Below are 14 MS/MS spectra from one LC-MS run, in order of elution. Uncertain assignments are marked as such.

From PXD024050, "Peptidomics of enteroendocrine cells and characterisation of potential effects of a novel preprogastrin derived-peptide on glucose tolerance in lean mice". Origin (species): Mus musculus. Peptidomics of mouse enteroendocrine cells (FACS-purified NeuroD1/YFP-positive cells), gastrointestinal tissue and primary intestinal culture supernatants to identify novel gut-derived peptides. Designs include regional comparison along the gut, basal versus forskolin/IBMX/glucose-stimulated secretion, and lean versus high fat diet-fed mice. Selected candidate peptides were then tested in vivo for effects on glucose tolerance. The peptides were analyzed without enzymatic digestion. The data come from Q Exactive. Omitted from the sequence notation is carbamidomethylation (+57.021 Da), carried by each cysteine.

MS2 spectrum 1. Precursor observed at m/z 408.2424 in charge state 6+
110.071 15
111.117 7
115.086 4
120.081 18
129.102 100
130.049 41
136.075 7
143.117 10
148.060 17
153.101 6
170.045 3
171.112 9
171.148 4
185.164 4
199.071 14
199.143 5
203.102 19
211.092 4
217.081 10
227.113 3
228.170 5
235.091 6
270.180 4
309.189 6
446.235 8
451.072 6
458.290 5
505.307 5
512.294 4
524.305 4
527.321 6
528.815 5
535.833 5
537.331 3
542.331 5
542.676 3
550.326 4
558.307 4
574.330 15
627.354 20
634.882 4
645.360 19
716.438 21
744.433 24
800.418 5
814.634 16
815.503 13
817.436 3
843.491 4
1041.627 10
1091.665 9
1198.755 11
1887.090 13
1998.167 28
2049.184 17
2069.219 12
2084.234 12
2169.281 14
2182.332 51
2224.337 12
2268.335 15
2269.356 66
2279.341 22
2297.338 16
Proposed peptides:
1. SRTTKAVVVKKIETRDGKLVSE (90%)
Formula: C105H190N32O34
Intensity explained: 44%
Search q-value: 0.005
Peaks accounted for: y1-18 (130.049), y1 (148.060), y2-18 (217.081), b2-17 (227.113), y2 (235.091), int AVV (270.180), b4 (446.235), b10-17^2 (527.321), b10^2 (535.833), y5-17 (558.307), b5 (574.330), b6-18 (627.354), b6 (645.360), a7 (716.438), b7 (744.433), a8 (815.503), b8 (843.491), y19-18^2 (1041.627), b11 (1198.755), b18 (1998.167), a21 (2269.356), b21-18 (2279.341), b21 (2297.338)

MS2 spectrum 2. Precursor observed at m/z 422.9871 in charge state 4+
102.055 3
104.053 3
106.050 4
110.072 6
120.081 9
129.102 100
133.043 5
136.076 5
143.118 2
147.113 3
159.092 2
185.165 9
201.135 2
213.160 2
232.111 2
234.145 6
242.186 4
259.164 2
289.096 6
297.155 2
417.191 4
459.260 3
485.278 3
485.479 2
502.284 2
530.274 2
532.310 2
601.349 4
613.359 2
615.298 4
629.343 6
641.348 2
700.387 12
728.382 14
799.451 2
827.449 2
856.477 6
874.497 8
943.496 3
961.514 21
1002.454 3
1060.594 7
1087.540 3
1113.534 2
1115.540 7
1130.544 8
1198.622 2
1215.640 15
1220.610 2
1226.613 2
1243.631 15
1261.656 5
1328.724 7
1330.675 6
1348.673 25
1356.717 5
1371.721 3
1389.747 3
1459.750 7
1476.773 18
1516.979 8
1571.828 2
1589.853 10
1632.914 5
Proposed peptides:
1. VLKGACVSWRAGGIKS (99%)
Formula: C74H125N23O20S
Intensity explained: 36%
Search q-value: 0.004
Peaks accounted for: y1 (106.050), immonium C(cam) (133.043), immonium W (159.092), a2 (185.165), b2 (213.160), y2 (234.145), int GAC (289.096), int KGAC (417.191), y6 (532.310), a6 (601.349), b6 (629.343), y8-18 (856.477), y8 (874.497), y9-18 (943.496), y9 (961.514), y10 (1060.594), y11 (1220.610), y13-18 (1330.675), y13 (1348.673), y14-17 (1459.750), y14 (1476.773), y15-18 (1571.828), y15 (1589.853)

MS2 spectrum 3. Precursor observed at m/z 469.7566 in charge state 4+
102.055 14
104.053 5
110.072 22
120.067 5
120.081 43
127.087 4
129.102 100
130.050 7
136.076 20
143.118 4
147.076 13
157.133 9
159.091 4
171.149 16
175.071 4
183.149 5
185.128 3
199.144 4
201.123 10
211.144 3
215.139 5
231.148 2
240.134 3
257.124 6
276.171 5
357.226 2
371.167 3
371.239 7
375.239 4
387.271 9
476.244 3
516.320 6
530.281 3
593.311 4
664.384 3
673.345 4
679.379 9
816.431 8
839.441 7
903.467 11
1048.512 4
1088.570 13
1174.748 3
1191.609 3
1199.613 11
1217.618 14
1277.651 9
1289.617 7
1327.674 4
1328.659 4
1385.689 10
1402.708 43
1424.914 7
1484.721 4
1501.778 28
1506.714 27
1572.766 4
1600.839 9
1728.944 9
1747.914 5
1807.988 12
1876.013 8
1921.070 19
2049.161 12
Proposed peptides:
1. FKVVGQEGKSHYEVRL (99%)
Formula: C85H134N24O24
Intensity explained: 50%
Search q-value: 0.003
Peaks accounted for: immonium E (102.055), immonium H (110.072), immonium F (120.081), immonium Y (136.076), int VV-28 (171.149), int VV (199.144), b2 (276.171), b3-18 (357.226), b3 (375.239), y3 (387.271), y4 (516.320), b14^3 (530.281), y11^2 (673.345), y5 (679.379), y6 (816.431), y7 (903.467), y9 (1088.570), y10-18 (1199.613), y10 (1217.618), y11-18 (1327.674), y11-17 (1328.659), y12-17 (1385.689), y12 (1402.708), y13 (1501.778), y14 (1600.839), y15 (1728.944), p (1876.013)

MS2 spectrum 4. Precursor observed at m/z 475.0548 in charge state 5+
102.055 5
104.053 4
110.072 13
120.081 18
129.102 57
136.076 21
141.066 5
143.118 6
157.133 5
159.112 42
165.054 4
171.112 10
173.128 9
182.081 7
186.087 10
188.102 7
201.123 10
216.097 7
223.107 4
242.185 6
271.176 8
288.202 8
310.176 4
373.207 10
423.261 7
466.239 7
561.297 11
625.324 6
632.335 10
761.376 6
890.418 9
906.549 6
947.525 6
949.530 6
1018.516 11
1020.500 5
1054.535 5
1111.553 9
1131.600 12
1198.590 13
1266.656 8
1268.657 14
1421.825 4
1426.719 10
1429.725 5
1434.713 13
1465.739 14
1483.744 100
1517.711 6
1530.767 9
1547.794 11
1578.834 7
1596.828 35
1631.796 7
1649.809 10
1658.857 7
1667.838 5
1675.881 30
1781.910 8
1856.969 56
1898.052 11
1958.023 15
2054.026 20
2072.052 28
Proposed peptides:
1. ISVNTPTKTYGMGKGRAADLKY (99%)
Formula: C104H171N29O32S
Intensity explained: 26%
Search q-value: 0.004
Peaks accounted for: immonium M (104.053), immonium Y (136.076), a2 (173.128), y1 (182.081), b2 (201.123), y2 (310.176), y3 (423.261), y12-17^2 (625.324), y12 (1266.656), y13 (1429.725), y14 (1530.767), y15 (1658.857), y17 (1856.969), y18 (1958.023), y19-18 (2054.026), y19 (2072.052)

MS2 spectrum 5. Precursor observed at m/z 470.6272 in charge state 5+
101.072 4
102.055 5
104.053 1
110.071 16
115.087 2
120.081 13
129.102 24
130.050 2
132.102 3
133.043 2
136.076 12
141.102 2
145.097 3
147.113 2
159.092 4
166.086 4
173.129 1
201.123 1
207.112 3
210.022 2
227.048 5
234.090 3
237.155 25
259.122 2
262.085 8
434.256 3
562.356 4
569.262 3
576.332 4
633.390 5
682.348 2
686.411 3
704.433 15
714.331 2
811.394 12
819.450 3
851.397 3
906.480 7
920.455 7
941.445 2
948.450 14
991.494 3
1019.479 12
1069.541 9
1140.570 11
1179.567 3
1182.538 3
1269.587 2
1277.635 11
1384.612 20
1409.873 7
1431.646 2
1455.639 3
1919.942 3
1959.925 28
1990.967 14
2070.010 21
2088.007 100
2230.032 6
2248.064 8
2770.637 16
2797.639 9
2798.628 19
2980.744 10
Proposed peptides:
1. TCPADREIEHAYSDAAKRMK (99%)
Formula: C97H157N31O33S2
Intensity explained: 53%
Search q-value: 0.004
Peaks accounted for: immonium E (102.055), immonium M (104.053), immonium H (110.071), y1-18 (129.102), immonium C(cam) (133.043), immonium Y (136.076), y1 (147.113), a2 (234.090), b2 (262.085), y3 (434.256), y4 (562.356), y5 (633.390), int PADREI (682.348), y6 (704.433), y7 (819.450), y8 (906.480), y9 (1069.541), y10 (1140.570), y11 (1277.635), y16 (1919.942), y17 (1990.967), y18-18 (2070.010), y18 (2088.007), y19-18 (2230.032), y19 (2248.064)

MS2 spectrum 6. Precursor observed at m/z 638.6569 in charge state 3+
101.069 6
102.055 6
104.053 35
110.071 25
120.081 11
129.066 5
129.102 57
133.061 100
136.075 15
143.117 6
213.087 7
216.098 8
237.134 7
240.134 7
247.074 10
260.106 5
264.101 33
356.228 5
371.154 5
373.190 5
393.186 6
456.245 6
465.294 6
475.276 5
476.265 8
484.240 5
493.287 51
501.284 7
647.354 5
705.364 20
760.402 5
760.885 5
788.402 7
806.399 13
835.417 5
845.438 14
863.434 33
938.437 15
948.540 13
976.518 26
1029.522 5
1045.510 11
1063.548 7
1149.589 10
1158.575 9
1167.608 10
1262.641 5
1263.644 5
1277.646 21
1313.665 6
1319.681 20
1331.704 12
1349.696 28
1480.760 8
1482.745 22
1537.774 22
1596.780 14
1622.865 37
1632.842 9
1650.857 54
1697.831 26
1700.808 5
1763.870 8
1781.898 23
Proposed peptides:
1. KQVHPDTGISSKAMGIMN (99%)
Formula: C80H136N24O26S2
Intensity explained: 61%
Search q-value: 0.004
Peaks accounted for: immonium M (104.053), immonium H (110.071), b2-18^2 (120.081), y1 (133.061), int PD (213.087), int VH (237.134), b2-17 (240.134), y2-17 (247.074), int AMG (260.106), y2 (264.101), b3 (356.228), int PDTG (371.154), int AMGI (373.190), a4 (465.294), b4-18 (475.276), b4-17 (476.265), int PDTGI (484.240), b4 (493.287), b6 (705.364), b7-18 (788.402), b8 (863.434), y9 (938.437), b9 (976.518), b10 (1063.548), b13-18 (1331.704), b14 (1480.760), b15 (1537.774), a16 (1622.865), b16-18 (1632.842), b16 (1650.857), b17 (1781.898)

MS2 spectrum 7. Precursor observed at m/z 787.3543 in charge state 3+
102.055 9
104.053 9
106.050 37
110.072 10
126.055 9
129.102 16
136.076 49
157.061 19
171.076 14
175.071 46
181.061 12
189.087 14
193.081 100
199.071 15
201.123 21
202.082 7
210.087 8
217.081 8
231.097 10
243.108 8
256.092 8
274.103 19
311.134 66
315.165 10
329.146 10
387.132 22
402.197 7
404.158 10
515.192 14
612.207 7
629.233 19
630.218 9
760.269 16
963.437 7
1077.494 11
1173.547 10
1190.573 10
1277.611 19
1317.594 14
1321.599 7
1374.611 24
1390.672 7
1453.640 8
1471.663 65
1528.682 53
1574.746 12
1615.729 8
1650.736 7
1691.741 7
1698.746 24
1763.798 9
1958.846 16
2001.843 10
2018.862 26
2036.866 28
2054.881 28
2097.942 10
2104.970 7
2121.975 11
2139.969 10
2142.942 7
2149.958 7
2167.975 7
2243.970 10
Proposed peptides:
1. ESGMQNMSIHTKTTSGYSGGLSS (60%)
Peaks accounted for: a1 (102.055), immonium M (104.053), y1 (106.050), immonium H (110.072), immonium Y (136.076), y2-18 (175.071), a2 (189.087), y2 (193.081), b2-18 (199.071), int SI (201.123), int SGG (202.082), b2 (217.081), int QN (243.108), b3-18 (256.092), b3 (274.103), int SGGL (315.165), b4-18 (387.132), y5-18 (402.197), int SGMQ (404.158), b5-18 (515.192), b6-18 (629.233), b6-17 (630.218), b7-18 (760.269), b14-18 (1528.682), b15-18 (1615.729), b20-18 (2036.866), b20 (2054.881), a21 (2139.969), b21-18 (2149.958), b21 (2167.975)

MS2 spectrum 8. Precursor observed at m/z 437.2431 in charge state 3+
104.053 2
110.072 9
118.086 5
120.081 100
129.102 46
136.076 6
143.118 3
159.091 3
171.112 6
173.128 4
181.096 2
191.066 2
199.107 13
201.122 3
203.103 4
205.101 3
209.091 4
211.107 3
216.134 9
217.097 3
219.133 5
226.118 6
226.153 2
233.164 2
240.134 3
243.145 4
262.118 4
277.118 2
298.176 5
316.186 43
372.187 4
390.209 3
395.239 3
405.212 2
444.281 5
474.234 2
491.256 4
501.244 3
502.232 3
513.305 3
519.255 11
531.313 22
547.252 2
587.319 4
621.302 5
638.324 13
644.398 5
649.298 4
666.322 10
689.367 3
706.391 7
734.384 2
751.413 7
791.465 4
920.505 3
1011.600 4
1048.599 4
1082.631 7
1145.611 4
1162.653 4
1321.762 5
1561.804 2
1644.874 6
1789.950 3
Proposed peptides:
1. FNKEFLSKPTV (99%)
Formula: C62H96N14O17
Intensity explained: 66%
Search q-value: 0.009
Peaks accounted for: y1 (118.086), immonium F (120.081), int PT-28 (171.112), int PT-18 (181.096), int PT (199.107), y2-18 (201.122), int SK (216.134), y2 (219.133), int KP (226.153), int NK (243.145), b2 (262.118), int EF (277.118), y3-18 (298.176), y3 (316.186), int NKE (372.187), b3 (390.209), int KEF (405.212), y4 (444.281), a4 (491.256), b4-18 (501.244), b4-17 (502.232), y5-18 (513.305), b4 (519.255), y5 (531.313), a5 (638.324), y6 (644.398), b5-17 (649.298), b5 (666.322), y7 (791.465), y8 (920.505), y9 (1048.599), y10-17 (1145.611), y10 (1162.653)

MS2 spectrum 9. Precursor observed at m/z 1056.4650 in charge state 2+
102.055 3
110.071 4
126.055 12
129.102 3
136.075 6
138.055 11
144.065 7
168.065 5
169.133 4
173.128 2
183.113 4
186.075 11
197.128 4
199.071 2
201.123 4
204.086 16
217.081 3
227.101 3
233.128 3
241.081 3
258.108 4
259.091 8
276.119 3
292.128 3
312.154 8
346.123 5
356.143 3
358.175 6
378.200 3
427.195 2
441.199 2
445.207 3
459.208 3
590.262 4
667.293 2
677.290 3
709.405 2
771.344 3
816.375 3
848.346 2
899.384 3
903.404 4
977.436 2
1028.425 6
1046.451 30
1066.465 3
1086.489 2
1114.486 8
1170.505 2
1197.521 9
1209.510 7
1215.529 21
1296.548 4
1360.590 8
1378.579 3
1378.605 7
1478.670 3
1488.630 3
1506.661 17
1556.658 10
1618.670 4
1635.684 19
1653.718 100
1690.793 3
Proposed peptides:
1. LSEEPPYSYPTGNHTYQE (99%)
Formula: C94H130N22O34
Intensity explained: 58%
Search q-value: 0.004
Peaks accounted for: immonium E (102.055), immonium H (110.071), immonium Y (136.075), a2 (173.128), b2-18 (183.113), int SE-18 (199.071), b2 (201.123), int SE (217.081), int EP (227.101), y2-18 (258.108), y2-17 (259.091), y2 (276.119), int YQ (292.128), b3-18 (312.154), int SEE (346.123), int EEP (356.143), int PPY (358.175), b4-18 (441.199), int PPYS (445.207), b4 (459.208), y5 (677.290), b7 (816.375), y7 (848.346), b8 (903.404), y9-18 (1028.425), y9 (1046.451), b9 (1066.465), y10 (1209.510), y11 (1296.548), y13 (1556.658), y14-18 (1635.684), y14 (1653.718)

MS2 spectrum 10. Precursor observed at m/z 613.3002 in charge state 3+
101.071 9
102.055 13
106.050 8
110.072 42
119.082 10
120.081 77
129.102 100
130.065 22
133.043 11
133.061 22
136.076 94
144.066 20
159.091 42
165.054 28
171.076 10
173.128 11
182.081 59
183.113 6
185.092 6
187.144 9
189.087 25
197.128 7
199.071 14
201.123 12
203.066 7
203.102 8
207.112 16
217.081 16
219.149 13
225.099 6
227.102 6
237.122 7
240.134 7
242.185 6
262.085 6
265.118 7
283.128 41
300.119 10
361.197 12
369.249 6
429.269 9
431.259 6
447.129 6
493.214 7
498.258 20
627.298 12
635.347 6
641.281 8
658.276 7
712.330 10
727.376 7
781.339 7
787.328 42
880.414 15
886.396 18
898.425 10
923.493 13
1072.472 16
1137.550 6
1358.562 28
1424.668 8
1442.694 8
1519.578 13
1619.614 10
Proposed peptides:
1. VTTSHDASVKEWTITY (90%)
Formula: C82H124N20O28
Intensity explained: 35%
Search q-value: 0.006
Peaks accounted for: immonium E (102.055), immonium H (110.072), immonium Y (136.076), immonium W (159.091), a2 (173.128), y1 (182.081), b2-18 (183.113), b2 (201.123), y2-18 (265.118), y2 (283.128), b7 (712.330), b8-18 (781.339), b9-18 (880.414), b9 (898.425), b11-18 (1137.550), b13-18 (1424.668), b13 (1442.694)

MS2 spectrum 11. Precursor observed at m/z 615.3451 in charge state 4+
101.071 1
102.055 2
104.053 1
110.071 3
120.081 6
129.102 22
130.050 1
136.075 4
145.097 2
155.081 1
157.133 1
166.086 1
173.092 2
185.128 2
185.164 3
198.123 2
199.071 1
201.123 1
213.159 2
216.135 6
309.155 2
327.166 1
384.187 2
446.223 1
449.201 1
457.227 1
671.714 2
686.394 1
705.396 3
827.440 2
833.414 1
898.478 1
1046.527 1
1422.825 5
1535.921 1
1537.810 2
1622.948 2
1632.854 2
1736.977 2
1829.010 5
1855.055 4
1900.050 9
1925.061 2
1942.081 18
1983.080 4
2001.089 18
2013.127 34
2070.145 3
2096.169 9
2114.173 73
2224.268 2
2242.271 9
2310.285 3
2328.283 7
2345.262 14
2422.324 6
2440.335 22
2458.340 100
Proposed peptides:
1. (+42.01)-SSKTASTNSIAQARRTVQQLRL (90%)
Formula: C101H180N36O35
Intensity explained: 63%
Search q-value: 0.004
Peaks accounted for: immonium Q (101.071), a1 (102.055), b1 (130.050), b3^2 (173.092), b2-18 (199.071), b3-18 (327.166), b4 (446.223), y18^3 (671.714), y19^3 (705.396), y12-17 (1422.825), y13-17 (1535.921), y14-17 (1622.948), y15-17 (1736.977), y16 (1855.055), y17-17 (1925.061), y17 (1942.081), y18 (2013.127), y19-18 (2096.169), y19 (2114.173), y20-18 (2224.268), y20 (2242.271), p (2458.340)

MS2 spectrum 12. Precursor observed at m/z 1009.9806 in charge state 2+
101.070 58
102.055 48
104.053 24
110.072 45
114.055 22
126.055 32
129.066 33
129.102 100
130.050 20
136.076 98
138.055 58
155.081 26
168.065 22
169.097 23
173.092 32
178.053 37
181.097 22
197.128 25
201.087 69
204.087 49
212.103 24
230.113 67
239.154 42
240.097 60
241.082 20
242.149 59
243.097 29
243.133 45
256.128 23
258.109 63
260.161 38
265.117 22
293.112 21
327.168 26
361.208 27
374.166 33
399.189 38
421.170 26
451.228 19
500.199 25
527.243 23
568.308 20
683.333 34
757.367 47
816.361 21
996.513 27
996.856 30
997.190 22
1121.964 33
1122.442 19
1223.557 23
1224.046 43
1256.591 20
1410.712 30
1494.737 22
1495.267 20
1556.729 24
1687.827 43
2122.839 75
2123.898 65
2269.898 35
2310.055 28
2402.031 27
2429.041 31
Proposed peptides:
1. AEMPASALQDGCKDIATQL (60%)
Peaks accounted for: immonium Q (101.070), immonium E (102.055), immonium M (104.053), a2 (173.092), b2 (201.087), y2-18 (242.149), y2-17 (243.133), y2 (260.161), y3 (361.208), y16 (1687.827)

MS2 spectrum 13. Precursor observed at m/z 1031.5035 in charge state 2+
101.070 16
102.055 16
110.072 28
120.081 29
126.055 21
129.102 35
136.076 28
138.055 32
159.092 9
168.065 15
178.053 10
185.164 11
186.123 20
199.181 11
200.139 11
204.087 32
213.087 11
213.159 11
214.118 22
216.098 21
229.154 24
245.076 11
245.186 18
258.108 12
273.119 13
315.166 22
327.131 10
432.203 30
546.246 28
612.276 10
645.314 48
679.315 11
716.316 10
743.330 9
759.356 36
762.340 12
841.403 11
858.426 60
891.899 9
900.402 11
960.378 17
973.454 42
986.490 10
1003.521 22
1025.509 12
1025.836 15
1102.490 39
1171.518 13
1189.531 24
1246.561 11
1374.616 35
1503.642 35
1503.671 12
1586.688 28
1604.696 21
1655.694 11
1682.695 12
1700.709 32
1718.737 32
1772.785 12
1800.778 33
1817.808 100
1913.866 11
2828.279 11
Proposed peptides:
1. FFHNVNVDESGQETNVIL (90%)
Formula: C91H136N24O31
Intensity explained: 66%
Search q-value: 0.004
Peaks accounted for: immonium Q (101.070), immonium E (102.055), immonium H (110.072), immonium F (120.081), int VI-28 (185.164), int NV-28 (186.123), int VI (213.159), int NV (214.118), int TN (216.098), int DE (245.076), y2 (245.186), int QE (258.108), int SGQ (273.119), int TNV (315.166), b3 (432.203), b4 (546.246), b5 (645.314), b13-18^2 (743.330), b6 (759.356), b7-17 (841.403), b7 (858.426), b16-18^2 (900.402), b8 (973.454), b9 (1102.490), b10-18 (1171.518), b10 (1189.531), b11 (1246.561), b12 (1374.616), b13 (1503.642), b14-18 (1586.688), b14 (1604.696), b15 (1718.737), b16-17 (1800.778), b16 (1817.808), b17-17 (1913.866)

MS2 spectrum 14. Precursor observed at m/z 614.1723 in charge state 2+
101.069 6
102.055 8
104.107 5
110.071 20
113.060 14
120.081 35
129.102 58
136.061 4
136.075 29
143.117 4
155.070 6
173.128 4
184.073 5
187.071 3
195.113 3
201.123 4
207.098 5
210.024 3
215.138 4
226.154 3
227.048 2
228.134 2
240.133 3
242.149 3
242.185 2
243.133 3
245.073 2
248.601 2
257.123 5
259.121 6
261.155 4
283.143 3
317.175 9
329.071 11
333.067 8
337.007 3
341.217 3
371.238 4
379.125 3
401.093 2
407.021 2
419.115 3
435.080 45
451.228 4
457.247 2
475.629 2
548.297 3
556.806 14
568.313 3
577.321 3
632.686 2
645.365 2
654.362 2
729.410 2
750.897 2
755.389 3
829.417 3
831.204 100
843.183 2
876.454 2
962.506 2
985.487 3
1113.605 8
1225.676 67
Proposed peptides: unknown